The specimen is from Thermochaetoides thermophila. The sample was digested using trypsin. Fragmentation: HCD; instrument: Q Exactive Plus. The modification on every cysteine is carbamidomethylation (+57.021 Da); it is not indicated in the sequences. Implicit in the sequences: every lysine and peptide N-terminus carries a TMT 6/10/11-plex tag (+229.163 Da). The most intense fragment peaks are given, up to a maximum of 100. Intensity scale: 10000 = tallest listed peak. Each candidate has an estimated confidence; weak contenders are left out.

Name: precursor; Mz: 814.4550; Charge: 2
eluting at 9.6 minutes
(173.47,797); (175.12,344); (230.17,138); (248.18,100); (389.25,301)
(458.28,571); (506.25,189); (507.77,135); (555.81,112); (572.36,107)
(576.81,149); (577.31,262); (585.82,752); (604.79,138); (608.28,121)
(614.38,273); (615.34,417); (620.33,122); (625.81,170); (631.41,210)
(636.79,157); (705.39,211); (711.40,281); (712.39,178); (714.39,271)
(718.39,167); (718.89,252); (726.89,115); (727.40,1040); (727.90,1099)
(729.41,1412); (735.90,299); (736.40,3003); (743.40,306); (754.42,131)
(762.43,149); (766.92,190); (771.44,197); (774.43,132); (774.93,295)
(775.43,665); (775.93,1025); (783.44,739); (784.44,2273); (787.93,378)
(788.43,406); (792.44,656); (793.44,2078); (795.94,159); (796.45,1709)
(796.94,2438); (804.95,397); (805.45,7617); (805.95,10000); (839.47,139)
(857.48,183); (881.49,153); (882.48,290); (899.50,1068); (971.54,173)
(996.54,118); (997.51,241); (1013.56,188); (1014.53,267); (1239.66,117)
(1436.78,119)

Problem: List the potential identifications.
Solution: IDRDQRPELTR, almost certain

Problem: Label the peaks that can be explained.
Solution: 175.12 y1, 389.25 y3, 615.34 y5, 899.50 y7, 1014.53 y8, 507.77 y8++, 585.82 y9++, 458.28 b2, 614.38 b3, 729.41 b4, 1013.56 b6, 1239.66 b8, 620.33 b8++, 727.40 b10++, 754.42 y6-NH3, 881.49 y7-H2O, 882.48 y7-NH3, 997.51 y8-NH3, 576.81 y9-H2O++, 577.31 y9-NH3++, 711.40 b4-H2O, 712.39 b4-NH3, 996.54 b6-NH3, 1436.78 b10-NH3, 718.39 b10-H2O++, 718.89 b10-NH3++, 805.45 p-H2O++, 805.95 p-NH3++, 230.17 whole tag, 727.90 b10++ 13C

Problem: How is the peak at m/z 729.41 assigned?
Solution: m/z 729.41 is assigned as b4, that is, the first 4 residues (IDRD), charge 1+.

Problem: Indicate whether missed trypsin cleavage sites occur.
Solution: 1 found, after R3.

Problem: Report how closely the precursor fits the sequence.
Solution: The deviation from the calculated m/z of 814.4575 is -3.1 ppm.

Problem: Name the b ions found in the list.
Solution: b2, b3, b4, b6, b8 and b10.